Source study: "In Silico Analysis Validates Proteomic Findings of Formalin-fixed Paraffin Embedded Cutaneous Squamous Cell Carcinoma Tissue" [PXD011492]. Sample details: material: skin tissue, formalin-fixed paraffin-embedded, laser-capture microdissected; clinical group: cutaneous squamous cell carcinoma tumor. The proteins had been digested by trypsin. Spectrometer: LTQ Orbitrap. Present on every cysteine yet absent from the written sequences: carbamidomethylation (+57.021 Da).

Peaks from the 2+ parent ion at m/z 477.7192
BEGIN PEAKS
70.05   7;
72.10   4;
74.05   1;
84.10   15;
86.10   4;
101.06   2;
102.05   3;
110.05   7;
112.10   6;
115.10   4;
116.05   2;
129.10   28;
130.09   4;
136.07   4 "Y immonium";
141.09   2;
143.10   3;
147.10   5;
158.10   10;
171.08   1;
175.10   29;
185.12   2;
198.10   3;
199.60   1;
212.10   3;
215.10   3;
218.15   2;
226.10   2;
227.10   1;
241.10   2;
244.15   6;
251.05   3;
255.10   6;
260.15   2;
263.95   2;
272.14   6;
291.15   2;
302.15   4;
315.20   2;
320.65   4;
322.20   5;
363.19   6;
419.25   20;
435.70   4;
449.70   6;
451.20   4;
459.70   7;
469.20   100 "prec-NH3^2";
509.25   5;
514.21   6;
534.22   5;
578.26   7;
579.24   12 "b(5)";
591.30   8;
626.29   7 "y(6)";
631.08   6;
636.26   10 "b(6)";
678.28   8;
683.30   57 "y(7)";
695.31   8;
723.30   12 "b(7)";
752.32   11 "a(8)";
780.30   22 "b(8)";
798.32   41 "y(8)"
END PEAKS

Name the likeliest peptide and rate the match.
RDGSYGSGR [very strong, 99%]

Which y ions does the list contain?
y6, y7 and y8.

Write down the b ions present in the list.
b5, b6, b7 and b8.

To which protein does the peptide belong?
Serine/arginine-rich splicing factor 4 (SRSF4, Q08170), residues 75 to 83.